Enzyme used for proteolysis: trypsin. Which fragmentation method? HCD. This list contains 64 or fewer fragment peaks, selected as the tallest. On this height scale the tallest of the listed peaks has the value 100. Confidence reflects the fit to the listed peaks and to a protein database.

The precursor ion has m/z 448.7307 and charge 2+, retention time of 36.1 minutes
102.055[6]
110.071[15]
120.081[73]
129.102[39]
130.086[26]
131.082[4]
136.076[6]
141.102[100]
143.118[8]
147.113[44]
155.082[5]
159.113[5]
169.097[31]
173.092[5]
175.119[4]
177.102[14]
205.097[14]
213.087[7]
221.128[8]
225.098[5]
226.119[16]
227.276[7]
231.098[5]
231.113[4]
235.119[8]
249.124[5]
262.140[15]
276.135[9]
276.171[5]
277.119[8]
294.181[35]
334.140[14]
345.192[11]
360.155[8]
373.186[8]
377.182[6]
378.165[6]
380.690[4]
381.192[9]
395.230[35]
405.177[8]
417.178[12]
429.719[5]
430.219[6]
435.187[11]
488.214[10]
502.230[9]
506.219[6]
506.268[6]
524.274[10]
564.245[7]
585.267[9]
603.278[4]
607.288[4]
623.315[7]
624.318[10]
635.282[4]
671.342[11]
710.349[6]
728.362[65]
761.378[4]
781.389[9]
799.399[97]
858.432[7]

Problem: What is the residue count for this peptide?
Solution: It contains 8 residues.

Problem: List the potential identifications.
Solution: PAGFETFK [0.99]

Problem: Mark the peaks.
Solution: a2 at 141.102 | y7 at 799.399 | F immonium at 120.081 | y6 at 728.362 | y1 at 147.113 | y1-H2O at 129.102 | y2 at 294.181 | y3 at 395.230 | b2 at 169.097 | y1-NH3 at 130.086 | b3 at 226.119 | GF internal at 205.097 | GF-CO internal at 177.102 | GFE internal at 334.140 | y5 at 671.342 | GFET internal at 435.187 | a4 at 345.192 | y4 at 524.274 | AGF internal at 276.135 | y7-H2O at 781.389 | b6-H2O at 585.267 | b5 at 502.230 | AGFE internal at 405.177 | b4 at 373.186 | FE internal at 277.119 | TF-CO internal at 221.128 | FET-H2O internal at 360.155 | ET-H2O internal at 213.087 | y6-H2O at 710.349 | FET internal at 378.165 | E immonium at 102.055 | TF internal at 249.124 | y2-H2O at 276.171 | ET internal at 231.098 | TF-H2O internal at 231.113 | b6 at 603.278